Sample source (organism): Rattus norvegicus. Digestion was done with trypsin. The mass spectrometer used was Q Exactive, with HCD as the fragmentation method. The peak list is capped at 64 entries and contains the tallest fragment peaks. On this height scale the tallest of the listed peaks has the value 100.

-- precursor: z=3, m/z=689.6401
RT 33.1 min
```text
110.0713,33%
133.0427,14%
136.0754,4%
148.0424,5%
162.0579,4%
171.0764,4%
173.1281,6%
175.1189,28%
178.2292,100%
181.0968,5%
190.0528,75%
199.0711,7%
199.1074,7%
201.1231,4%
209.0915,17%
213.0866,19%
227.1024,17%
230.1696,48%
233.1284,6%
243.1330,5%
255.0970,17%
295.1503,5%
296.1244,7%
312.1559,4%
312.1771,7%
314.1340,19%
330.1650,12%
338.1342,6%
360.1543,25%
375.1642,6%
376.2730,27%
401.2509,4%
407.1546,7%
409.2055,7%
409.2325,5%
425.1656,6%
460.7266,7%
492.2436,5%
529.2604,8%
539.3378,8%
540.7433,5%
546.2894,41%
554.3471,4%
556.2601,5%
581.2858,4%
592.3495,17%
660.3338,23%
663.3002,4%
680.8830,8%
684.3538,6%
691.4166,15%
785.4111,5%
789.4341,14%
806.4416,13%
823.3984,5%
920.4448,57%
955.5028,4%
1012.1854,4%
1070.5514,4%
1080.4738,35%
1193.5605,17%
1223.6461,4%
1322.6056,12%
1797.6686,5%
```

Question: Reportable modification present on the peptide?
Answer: The answer is yes: acetylation on the N-terminus, oxidation on M1 and carbamidomethylation on C9.

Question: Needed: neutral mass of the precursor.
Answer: 2065.898 Da. Working: subtract the proton mass 1.00728 from the m/z, then multiply by 3.

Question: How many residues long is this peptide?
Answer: Residues: 16.

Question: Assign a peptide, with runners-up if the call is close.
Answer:
- [+42.0106]-M[+15.9949]EPESIEIC[+57.0215]PYNPHHR - confident, 99%

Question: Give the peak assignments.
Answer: 190.0528 is b1, 920.4448 is y7, 546.2894 is y4, 1080.4738 is y8, 110.0713 is Imm-H, 175.1189 is y1, 660.3338 is y5, 314.1340 is int PES, 227.1024 is int EP, 255.0970 is b2-CH4SO, 209.0915 is int EP-H2O, 1193.5605 is y9, 133.0427 is Imm-C(cam), 330.1650 is int ESI, 1322.6056 is y10, 529.2604 is y4-NH3, 460.7266 is y7²⁺, 312.1771 is y2, 199.1074 is int EP-CO, 296.1244 is int PES-H2O, 375.1642 is int PYN, 173.1281 is int SI-CO, 540.7433 is y8²⁺, 823.3984 is y6, 243.1330 is int IE, 295.1503 is y2-NH3, 556.2601 is int PESIE, 201.1231 is int SI, 162.0579 is a1, 136.0754 is Imm-Y, 312.1559 is int ESI-H2O

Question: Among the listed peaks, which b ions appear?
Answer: b1.

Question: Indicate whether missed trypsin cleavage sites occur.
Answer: Zero missed sites.

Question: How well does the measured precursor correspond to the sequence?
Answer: Theoretical m/z = 689.6401, thus error = -0.1 ppm.

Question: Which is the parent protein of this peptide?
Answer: RCG32409 (Gtsf1l, A6JX15), residues 1 to 16.